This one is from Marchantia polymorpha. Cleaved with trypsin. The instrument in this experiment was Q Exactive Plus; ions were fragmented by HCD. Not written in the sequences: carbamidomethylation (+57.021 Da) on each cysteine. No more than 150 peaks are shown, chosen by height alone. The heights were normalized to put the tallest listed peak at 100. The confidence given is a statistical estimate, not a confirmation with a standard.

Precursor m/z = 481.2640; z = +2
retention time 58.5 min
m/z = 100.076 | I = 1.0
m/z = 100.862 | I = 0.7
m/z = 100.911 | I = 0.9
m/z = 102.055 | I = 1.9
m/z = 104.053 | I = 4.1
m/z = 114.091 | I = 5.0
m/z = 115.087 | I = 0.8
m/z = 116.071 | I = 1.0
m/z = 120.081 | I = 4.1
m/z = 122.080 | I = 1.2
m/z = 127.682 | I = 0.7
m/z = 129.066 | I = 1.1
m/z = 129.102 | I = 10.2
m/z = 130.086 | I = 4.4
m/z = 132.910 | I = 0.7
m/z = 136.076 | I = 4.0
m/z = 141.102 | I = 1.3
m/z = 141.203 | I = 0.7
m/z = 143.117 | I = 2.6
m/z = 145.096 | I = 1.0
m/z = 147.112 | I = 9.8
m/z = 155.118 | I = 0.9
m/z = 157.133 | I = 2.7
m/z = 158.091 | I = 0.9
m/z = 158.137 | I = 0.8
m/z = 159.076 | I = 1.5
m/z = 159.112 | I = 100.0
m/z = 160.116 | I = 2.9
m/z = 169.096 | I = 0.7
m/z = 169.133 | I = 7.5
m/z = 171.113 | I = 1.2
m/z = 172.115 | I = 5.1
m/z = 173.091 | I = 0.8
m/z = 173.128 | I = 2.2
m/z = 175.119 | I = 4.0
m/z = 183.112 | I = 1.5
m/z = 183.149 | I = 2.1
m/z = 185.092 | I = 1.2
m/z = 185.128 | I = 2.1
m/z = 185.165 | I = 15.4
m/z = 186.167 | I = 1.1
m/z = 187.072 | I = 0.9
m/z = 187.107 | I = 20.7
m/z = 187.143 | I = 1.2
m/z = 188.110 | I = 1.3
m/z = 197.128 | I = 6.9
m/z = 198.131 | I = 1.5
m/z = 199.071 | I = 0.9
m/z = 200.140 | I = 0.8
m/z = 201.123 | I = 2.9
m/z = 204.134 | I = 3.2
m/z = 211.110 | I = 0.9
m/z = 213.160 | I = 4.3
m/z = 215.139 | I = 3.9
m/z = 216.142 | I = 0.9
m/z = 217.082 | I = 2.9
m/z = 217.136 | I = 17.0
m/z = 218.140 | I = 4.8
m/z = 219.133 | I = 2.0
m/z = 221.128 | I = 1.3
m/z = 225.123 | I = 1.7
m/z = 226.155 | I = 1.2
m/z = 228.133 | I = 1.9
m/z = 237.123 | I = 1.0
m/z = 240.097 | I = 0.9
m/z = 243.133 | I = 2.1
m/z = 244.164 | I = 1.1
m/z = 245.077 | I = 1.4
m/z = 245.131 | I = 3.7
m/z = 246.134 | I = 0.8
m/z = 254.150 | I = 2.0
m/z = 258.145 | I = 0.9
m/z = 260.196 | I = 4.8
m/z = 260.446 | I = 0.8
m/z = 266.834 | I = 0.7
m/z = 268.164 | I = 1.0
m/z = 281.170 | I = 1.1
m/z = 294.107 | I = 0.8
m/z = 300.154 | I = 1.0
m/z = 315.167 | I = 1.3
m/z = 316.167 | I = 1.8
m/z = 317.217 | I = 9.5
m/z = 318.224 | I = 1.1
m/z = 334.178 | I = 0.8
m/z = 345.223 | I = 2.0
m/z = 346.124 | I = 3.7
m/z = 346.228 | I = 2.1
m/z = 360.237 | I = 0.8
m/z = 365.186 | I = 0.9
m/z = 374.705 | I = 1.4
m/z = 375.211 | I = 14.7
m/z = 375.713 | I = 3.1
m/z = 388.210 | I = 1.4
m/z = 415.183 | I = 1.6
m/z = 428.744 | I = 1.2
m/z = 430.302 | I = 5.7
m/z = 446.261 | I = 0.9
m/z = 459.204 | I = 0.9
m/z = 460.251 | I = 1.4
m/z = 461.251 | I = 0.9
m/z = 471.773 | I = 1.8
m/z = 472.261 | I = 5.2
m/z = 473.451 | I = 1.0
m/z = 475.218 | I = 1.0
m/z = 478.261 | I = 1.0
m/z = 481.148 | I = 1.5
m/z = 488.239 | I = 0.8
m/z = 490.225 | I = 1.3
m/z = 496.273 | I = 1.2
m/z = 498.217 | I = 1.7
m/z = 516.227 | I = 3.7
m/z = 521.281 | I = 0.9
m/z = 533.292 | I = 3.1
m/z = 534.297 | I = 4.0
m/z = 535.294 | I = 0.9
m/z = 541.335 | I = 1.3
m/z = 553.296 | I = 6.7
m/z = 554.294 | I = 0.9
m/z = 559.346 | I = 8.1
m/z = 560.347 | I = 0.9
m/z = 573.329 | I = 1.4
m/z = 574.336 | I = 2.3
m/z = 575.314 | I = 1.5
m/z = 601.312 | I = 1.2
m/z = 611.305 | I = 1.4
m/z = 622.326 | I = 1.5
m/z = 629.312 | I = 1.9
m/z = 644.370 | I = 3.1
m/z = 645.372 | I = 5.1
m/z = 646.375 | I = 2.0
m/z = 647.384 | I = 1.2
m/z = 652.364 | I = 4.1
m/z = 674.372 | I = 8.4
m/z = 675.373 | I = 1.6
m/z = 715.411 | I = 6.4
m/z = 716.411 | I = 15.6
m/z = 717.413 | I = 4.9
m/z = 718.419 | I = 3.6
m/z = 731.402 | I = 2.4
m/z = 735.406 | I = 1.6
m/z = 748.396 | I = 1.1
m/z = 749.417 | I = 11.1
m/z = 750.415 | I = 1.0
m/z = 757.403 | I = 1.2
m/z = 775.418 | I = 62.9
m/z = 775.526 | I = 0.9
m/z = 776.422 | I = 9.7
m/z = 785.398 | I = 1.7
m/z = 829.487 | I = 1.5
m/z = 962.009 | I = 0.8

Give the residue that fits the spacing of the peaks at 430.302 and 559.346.
A residue mass of 129.043, that of glutamate (E), matches the observed gap of 129.044.

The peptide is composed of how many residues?
9 residues in total.

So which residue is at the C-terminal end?
That is lysine (K).

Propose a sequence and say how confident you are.
SVTDELGLK, secure, 99%

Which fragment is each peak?
- y1, 147.112
- y2, 260.196
- y3, 317.217
- y4, 430.302
- y5, 559.346
- y6, 674.372
- y7, 775.418
- y7++, 388.210
- b2, 187.107
- y1-H2O, 129.102
- y1-NH3, 130.086
- y5-H2O, 541.335
- y7-H2O, 757.403
- y8-H2O++, 428.744
- b2-H2O, 169.096
- a2, 159.112
- precursor-H2O++, 472.261
- internal-LG-CO, 143.117
- internal-LG, 171.113
- internal-VT-CO, 173.128
- internal-VT-H2O, 183.112
- internal-TD-H2O, 199.071
- internal-VT, 201.123
- internal-EL-CO, 215.139
- internal-TD, 217.082
- internal-EL-H2O, 225.123
- internal-EL, 243.133
- internal-DE, 245.077
- internal-ELG, 300.154
- internal-TDE, 346.124
- internal-DELG, 415.183
- internal-TDEL, 459.204
- imm(E), 102.055
- a2 isotope, 160.116
- b2 isotope, 188.110
- internal-EL-CO isotope, 216.142
- y5 isotope, 560.347
- y6 isotope, 675.373
- y7 isotope, 776.422

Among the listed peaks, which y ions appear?
y1, y2, y3, y4, y5, y6 and y7.